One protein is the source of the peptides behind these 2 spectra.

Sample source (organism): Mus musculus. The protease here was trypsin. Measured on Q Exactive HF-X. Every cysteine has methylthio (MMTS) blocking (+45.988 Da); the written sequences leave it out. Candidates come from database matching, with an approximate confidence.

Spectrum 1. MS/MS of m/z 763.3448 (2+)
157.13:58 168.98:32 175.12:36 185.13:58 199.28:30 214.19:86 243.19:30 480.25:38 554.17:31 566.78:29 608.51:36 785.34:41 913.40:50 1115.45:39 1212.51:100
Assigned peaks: 175.12 = y1 +R, 785.34 = y6, 913.40 = y7 +Q, 1212.51 = y10 +PSD, 185.13 = b2 +AI, 480.25 = b5-H2O, 157.13 = a2
Top candidate: AIEPSDQGQYLCR [99%]

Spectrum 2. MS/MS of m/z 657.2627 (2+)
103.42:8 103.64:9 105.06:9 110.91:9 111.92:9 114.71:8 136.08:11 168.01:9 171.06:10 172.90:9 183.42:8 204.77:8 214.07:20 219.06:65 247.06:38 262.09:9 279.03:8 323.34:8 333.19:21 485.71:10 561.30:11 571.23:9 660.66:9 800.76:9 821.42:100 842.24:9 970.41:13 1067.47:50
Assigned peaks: 333.19 = y3 +ASR, 561.30 = y5 +ID, 821.42 = y7 +PY, 970.41 = y8 +C, 485.71 = y8++, 1067.47 = y9 +P, 247.06 = b2 +PC, 219.06 = a2, 136.08 = imm Y
Top candidate: PCPCPYIDASR [99%]

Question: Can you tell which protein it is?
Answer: Basement membrane-specific heparan sulfate proteoglycan core protein (Hspg2, Q05793).